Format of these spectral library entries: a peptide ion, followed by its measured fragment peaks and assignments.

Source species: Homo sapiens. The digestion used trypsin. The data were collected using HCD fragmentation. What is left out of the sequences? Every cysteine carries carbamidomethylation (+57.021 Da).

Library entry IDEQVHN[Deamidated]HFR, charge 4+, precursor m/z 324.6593
110.072 42 H immonium
129.066 7
156.077 16
157.061 5
166.062 6
175.120 27 y1
181.061 36
182.129 16
183.114 13
185.057 6
199.072 14
210.124 11
217.083 45 int(DE-CO)
220.108 7
225.099 5 int(HN[Deamidated]-CO)
230.127 13 y3²⁺
235.084 6
237.135 18 int(VH)
240.098 10
245.078 16 int(DE)
253.094 19 int(HN[Deamidated])
305.162 6 y2-NH3
320.173 7
322.189 40 y2
347.164 26
356.171 17 y5²⁺
366.179 5
373.138 5 int(DEQ)
452.218 7
459.248 100 y3
461.233 5
462.214 5
463.198 8
528.272 10
539.237 7
556.266 18 y4-H2O
557.256 9
574.276 52 y4
693.324 9
711.335 19 y5
P(correct): 99%

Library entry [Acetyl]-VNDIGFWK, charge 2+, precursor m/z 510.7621
110.072 8
114.092 100 a1
120.081 43 F immonium
129.066 7
129.102 30 y1-H2O
130.065 7
130.086 22 y1-NH3
136.076 22
141.102 7
147.113 29 y1
159.092 62 W immonium
169.098 12
175.119 24
181.097 7
183.113 11
200.140 13
201.123 12 int(DI-CO)
210.026 8
210.124 9
211.108 9
229.118 8 int(DI)
230.077 8 int(ND)
238.119 8 b2-H2O
256.129 7 b2
286.140 14 int(DIG)
288.170 14
288.203 7
316.164 13 y2-NH3
333.192 49 y2
371.156 16 b3
400.183 7 int(NDIG)
421.207 7
439.220 8
480.260 11 y3
537.283 32 y4
647.424 10
650.366 14 y5
698.308 8
730.466 10
765.392 12 y6
P(correct): 99%